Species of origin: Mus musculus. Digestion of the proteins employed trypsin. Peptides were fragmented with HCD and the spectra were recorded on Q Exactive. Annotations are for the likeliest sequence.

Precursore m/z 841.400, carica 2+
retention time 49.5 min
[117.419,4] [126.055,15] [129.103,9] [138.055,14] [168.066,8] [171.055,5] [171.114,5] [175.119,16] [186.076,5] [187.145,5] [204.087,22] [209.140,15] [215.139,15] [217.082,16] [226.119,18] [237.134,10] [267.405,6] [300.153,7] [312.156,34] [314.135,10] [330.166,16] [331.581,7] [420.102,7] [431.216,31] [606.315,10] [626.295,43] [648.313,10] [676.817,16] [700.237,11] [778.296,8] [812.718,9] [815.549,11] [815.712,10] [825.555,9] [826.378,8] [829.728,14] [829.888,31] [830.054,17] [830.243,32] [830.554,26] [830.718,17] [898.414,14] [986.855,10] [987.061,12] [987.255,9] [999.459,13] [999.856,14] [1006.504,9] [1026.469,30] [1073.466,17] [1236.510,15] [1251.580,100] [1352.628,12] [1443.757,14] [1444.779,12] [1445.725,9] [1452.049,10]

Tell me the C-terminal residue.
R (arginine).

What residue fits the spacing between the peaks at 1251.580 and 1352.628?
Delta = 101.048; match: threonine (T) (residue mass 101.048).

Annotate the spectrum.
| m/z | ion |
|---|---|
| 175.119 | y1 |
| 648.313 | y5 |
| 898.414 | y7 |
| 1026.469 | y8 |
| 1251.580 | y10 |
| 626.295 | y10^2 |
| 1352.628 | y11 |
| 676.817 | y11^2 |
| 217.082 | b2 |
| 330.166 | b3 |
| 431.216 | b4 |
| 312.156 | b3-H2O |

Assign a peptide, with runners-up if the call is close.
{"DTITPQQSYVNMER": "99%"}